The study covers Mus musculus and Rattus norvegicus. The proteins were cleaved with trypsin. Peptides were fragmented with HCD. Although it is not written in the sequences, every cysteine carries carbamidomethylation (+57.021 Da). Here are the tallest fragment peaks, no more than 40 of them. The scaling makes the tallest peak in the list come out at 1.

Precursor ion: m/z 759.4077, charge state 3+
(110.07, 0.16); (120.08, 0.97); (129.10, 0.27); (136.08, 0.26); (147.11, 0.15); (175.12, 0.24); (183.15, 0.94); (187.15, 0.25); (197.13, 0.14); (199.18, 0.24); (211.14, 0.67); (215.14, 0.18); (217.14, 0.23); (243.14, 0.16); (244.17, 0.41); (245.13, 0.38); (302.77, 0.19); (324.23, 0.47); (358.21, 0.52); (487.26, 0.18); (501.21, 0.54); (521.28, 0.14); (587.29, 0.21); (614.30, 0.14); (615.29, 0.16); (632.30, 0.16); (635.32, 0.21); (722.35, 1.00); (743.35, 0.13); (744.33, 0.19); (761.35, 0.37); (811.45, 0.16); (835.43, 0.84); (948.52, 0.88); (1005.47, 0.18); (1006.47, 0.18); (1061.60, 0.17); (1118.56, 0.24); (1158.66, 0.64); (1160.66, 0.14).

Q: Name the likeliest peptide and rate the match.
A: EGFNALEPFLPILISNYNPK
Chance of being right: 0.99

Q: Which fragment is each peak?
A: immonium F = 120.08, y1-H2O+ = 129.10, immonium Y = 136.08, y1+ = 147.11, LP-CO internal = 183.15, LP internal = 211.14, LE-CO internal = 215.14, PF-CO internal = 217.14, LE internal = 243.14, y2+ = 244.17, PF internal = 245.13, LPI internal = 324.23, y3+ = 358.21, LEPF internal = 487.26, b5-H2O+ = 501.21, y4+ = 521.28, b6-H2O+ = 614.30, b6-NH3+ = 615.29, b6+ = 632.30, y5+ = 635.32, y6+ = 722.35, b7-NH3+ = 744.33, b7+ = 761.35, y7+ = 835.43, y8+ = 948.52, b9+ = 1005.47, b9+ isotope = 1006.47, y9+ = 1061.60, b10+ = 1118.56, y10+ = 1158.66

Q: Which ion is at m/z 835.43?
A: The peak at m/z 835.43 is the ion y7+, which here means the last 7 residues (ISNYNPK), charge 1+.

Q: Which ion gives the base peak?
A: The peak at m/z 722.35 is y6+: the last 6 residues (SNYNPK), charge 1+.